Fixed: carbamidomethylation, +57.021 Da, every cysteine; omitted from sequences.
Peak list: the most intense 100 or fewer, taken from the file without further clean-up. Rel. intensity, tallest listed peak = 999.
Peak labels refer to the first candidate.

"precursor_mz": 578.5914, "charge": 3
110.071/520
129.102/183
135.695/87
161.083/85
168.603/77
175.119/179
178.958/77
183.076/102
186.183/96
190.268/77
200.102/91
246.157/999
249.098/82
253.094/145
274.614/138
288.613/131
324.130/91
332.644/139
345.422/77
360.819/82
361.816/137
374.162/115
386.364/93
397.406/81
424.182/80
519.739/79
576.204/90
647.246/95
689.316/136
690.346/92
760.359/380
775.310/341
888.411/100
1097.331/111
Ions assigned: imm. H at 110.071 | y1 at 175.119 | int(AQ) at 200.102 | y2 at 246.157 | b2 at 253.094 | b5++ at 288.613 | b6++ at 324.130 | b6 at 647.246 | y6 at 689.316 | y7 at 760.359 | b7 at 775.310 | y8 at 888.411
Best candidate: DHDAHAQAQAEQADAR (prob. 0.99)
Monoisotopic mass: 1732.7513 Da; Error: +0.6 ppm; Explained intensity: 60%; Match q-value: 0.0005; Neutral mass: 1732.752 Da; Order not shown by the fragments: D1-H2, D3-H5, E11-D14

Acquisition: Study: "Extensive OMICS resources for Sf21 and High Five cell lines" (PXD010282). The study covers Spodoptera frugiperda and Trichoplusia ni. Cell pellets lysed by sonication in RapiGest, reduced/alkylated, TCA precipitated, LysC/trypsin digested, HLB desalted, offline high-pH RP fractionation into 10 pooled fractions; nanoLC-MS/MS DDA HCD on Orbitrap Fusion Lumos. Conditions of this sample: strain: Sf21; material: cells; extract: tryptic peptides, high pH reversed-phase prefractionated; method: MaxQuant Andromeda peak list, HCD FTMS. Proteolysis: trypsin. These are deconvoluted peaks, so an ion of higher charge, the precursor included, can appear at its 1+ m/z.